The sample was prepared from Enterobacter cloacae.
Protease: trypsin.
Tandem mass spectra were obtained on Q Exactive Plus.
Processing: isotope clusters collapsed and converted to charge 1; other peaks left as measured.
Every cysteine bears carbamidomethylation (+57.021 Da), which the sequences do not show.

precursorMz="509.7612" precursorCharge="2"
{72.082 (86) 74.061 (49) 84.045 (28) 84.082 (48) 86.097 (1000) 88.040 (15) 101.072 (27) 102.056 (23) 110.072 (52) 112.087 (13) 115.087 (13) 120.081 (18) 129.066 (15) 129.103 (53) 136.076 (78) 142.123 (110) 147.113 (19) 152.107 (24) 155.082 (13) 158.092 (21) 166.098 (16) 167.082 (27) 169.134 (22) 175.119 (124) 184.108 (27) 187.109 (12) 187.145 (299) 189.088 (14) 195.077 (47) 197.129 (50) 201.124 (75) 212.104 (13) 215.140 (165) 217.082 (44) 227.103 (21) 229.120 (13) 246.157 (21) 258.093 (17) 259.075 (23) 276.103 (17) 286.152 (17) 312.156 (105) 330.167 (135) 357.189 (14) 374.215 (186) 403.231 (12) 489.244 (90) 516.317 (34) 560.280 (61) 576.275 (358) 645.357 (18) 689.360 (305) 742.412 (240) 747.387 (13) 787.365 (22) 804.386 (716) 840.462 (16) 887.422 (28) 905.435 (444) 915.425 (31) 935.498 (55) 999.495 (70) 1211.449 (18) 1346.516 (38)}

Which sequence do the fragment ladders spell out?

The precursor m/z of 509.7612 at charge 2+ translates to a neutral mass of 1017.508 Da.

y series, read from the C-terminus, beginning at water plus a proton (19.018):
y1 175.119: +156.101 = R
y3 374.215: +199.096 = possibly A + Q (order not shown)
y4 489.244: +115.029 = D
y5 576.275: +87.031 = S
y6 689.360: +113.085 = L/I
y7 804.386: +115.026 = D
y8 905.435: +101.049 = T
Difference between MH+ and the last y ion: 113.08 = L/I

b ions: N-terminus first, starting mass one proton (1.007):
b2 215.140: +214.133 = possibly L/I + T (order not shown)
b3 330.167: +115.027 = D

Reading, N- to C-terminus: LTDLSD(199.096 Da)R (unresolved stretches are given as masses). L = Leu or Ile.

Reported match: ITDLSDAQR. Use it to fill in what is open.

AQ weighs 199.096, for the gap of 199.096.
Peptide mass: 1017.509 Da (calculated).

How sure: secure
Fragment annotation: 74.061 = imm. T | 84.045 = imm. Q-17 | 86.097 = imm. L/I | 88.040 = imm. D | 101.072 = imm. Q | 112.087 = imm. R-17 | 158.092 = y1-17 | 175.119 = y1 | 187.145 = a2 | 189.088 = TD-28 internal | 197.129 = b2-18 | 201.124 = LS internal | 215.140 = b2 | 217.082 = TD internal | 229.120 = DL internal | 286.152 = y2-17 | 312.156 = b3-18 | 330.167 = b3 | 357.189 = y3-17 | 374.215 = y3 | 489.244 = y4 | 576.275 = y5 | 689.360 = y6 | 787.365 = y7-17 | 804.386 = y7 | 887.422 = y8-18 | 905.435 = y8